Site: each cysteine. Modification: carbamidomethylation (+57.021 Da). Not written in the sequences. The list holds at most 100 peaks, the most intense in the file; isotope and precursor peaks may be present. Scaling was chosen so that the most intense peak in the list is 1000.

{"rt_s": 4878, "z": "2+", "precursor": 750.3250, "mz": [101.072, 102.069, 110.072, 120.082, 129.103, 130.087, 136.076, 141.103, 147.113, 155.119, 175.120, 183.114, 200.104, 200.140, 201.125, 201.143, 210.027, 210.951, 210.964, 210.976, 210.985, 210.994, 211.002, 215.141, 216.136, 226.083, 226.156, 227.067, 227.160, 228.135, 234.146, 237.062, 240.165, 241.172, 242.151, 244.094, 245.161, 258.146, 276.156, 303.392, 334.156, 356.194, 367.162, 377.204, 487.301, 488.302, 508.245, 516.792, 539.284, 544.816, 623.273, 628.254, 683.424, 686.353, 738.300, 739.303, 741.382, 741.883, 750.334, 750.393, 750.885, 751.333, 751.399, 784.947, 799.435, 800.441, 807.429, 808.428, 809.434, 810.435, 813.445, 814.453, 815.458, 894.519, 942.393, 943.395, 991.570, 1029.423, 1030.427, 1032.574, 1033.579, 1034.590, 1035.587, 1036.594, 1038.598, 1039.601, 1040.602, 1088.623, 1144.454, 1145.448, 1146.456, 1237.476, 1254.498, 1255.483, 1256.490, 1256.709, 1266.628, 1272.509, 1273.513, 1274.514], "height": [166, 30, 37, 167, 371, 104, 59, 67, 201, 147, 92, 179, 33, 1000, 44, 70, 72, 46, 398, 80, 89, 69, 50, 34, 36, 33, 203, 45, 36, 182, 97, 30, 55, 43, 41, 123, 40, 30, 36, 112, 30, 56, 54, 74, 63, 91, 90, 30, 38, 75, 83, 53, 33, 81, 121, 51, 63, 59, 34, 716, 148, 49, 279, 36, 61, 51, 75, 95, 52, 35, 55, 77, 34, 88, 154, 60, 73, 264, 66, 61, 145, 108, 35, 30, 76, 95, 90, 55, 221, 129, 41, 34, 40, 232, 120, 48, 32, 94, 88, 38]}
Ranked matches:
* NIQDSGFDDMTEK [99%]
Chemical formula: C61H94N16O26S | Theoretical neutral mass: 1498.6246 Da | Precursor error: +7.2 ppm | Intensity explained: 43% | From protein: Prohibitin (Phb2, A8DYI6) | Organism: Drosophila melanogaster | Observed mass: 1498.635 Da | Specificity: one end was not made by the enzyme | Order not shown by the fragments: N1-I2, G6-F7
Matched peaks: 101.07 -> immonium Q, 120.08 -> immonium F, 129.10 -> y1-H2O, 130.09 -> y1-NH3, 147.11 -> y1, 200.14 -> a2, 201.14 -> a2 isotope, 228.14 -> b2, 258.15 -> y2-H2O, 276.16 -> y2, 356.19 -> b3, 377.20 -> y3, 508.25 -> y4, 623.27 -> y5, 738.30 -> y6, 739.30 -> y6 isotope, 942.39 -> y8, 943.40 -> y8 isotope, 1029.42 -> y9, 1030.43 -> y9 isotope, 1144.45 -> y10, 1145.45 -> y10 isotope, 1146.46 -> y10 2nd isotope, 1254.50 -> y11-H2O, 1255.48 -> y11-NH3, 1256.49 -> y11-NH3 isotope, 1272.51 -> y11, 1273.51 -> y11 isotope, 1274.51 -> y11 2nd isotope

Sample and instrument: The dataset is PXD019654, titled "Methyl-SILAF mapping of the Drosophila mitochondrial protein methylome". Biological source: Drosophila melanogaster. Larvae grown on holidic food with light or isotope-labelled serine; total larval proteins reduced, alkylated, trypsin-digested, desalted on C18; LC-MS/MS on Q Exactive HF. Cleaved with trypsin. Fragmentation method: HCD.